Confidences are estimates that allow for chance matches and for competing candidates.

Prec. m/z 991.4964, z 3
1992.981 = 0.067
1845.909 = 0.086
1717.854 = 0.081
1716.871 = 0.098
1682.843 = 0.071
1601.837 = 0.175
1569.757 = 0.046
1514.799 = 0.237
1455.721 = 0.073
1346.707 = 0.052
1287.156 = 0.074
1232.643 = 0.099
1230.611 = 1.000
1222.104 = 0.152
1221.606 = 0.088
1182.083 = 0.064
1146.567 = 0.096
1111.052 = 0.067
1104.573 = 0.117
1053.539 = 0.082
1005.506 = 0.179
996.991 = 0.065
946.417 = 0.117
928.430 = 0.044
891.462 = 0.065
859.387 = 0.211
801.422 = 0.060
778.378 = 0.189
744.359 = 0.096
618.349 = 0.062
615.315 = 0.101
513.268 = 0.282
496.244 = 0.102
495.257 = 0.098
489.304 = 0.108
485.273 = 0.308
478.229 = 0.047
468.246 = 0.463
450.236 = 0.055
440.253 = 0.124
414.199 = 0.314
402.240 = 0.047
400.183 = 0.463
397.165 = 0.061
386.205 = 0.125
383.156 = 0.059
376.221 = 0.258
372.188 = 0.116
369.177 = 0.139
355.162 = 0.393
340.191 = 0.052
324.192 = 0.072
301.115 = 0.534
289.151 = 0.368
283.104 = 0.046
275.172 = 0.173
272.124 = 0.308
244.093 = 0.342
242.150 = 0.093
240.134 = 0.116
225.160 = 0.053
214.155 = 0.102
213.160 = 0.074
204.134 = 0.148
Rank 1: VGDQLPAADLFEDSPANKVNIC[Carbamidomethyl]ELTAGK (confident, 99%)
Theoretical neutral mass: 2971.4597 Da
Matched intensity: 79%
Bond coverage: 22 of 27
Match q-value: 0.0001
Protein: Peroxiredoxin-5 (732921, Q1HQ45)
Peak identities: y23²⁺ 1230.61; int(GDQ) 301.12; b4 400.18; int(PAADL) 468.25; int(PAAD) 355.16; int(DQ) 244.09; int(GDQL) 414.20; a5 485.27; b3 272.12; b5 513.27; y4 376.22; y14 1514.80; y7 778.38; y9 1005.51; y15 1601.84; y3 275.17; y23-NH3²⁺ 1222.10; y2 204.13; y10 1104.57; a4 372.19; int(PAA) 240.13; y5 489.30; int(QL-CO) 214.16; b5-NH3 496.24; int(PAADLF) 615.32; b5-H2O 495.26; y16 1716.87; y21²⁺ 1146.57; int(QL) 242.15; y23-H2O²⁺ 1221.61; y17 1845.91; y19²⁺ 1053.54; y24²⁺ 1287.16; y20²⁺ 1111.05; y18 1992.98; y18²⁺ 996.99; y8 891.46; y22²⁺ 1182.08; y6 618.35; y15²⁺ 801.42; b4-NH3 383.16; y12 1346.71

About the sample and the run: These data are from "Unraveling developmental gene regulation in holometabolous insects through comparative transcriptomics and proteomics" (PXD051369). Material from Bombyx mori was analysed. Sample conditions: material: whole animal; time: egg, freshly laid (white); stage: egg. Enzymatic digestion was performed using trypsin. Note that the data were acquired on Orbitrap Exploris 480 with HCD fragmentation.